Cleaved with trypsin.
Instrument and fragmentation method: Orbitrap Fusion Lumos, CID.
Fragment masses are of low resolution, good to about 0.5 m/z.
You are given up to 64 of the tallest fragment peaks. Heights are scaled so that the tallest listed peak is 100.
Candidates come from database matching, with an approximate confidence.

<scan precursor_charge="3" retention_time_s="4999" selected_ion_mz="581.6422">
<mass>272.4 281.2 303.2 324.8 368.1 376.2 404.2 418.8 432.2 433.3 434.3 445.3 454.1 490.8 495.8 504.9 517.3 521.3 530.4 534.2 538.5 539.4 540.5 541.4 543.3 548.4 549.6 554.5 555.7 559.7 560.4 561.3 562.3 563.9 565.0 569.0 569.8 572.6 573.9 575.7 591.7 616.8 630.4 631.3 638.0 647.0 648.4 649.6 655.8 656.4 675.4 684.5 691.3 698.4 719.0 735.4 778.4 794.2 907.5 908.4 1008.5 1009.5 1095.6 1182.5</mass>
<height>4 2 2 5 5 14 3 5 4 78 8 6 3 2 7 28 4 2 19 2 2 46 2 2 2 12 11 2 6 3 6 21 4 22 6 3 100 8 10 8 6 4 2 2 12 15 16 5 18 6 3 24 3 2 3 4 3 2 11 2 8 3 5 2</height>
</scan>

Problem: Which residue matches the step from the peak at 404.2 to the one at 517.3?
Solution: Observed difference: 113.1. Matching residue: leucine or isoleucine (L/I). Residue mass: 113.1.

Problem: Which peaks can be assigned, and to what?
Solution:
| m/z | ion |
|---|---|
| 376.2 | y(1) +K[+229.1629] |
| 433.3 | y(2) +G |
| 561.3 | y(3) +Q |
| 648.4 | y(4) +S |
| 735.4 | y(5) +S |
| 418.8 | y(6) 2+ +T |
| 404.2 | b(2) +[+229.1629]-SS |
| 517.3 | b(3) +L |
| 691.3 | b(5) +SS |
| 778.4 | b(6) +S |
| 907.5 | b(7) +E |
| 1008.5 | b(8) +T |
| 504.9 | b(8) 2+ |
| 1095.6 | b(9) +S |
| 548.4 | b(9) 2+ |
| 1182.5 | b(10) +S |
| 591.7 | b(10) 2+ |
| 655.8 | b(11) 2+ +Q |
| 684.5 | b(12) 2+ +G |
| 543.3 | y(3)-H2O |
| 630.4 | y(4)-H2O |
| 539.4 | b(9)-H2O 2+ |
| 647.0 | b(11)-H2O 2+ |
| 434.3 | y(2) isotope |
| 562.3 | y(3) isotope |
| 649.6 | y(4) isotope |
| 908.4 | b(7) isotope |
| 1009.5 | b(8) isotope |

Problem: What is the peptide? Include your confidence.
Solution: [+229.1629]-SSLSSSETSSQGK[+229.1629]
How sure: 99%
Other possibilities: none

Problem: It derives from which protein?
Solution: Enoyl-CoA delta isomerase 2 (Eci3, A0A0G2K277), residues 79 to 91 (not unique: other genes encoding it, 1).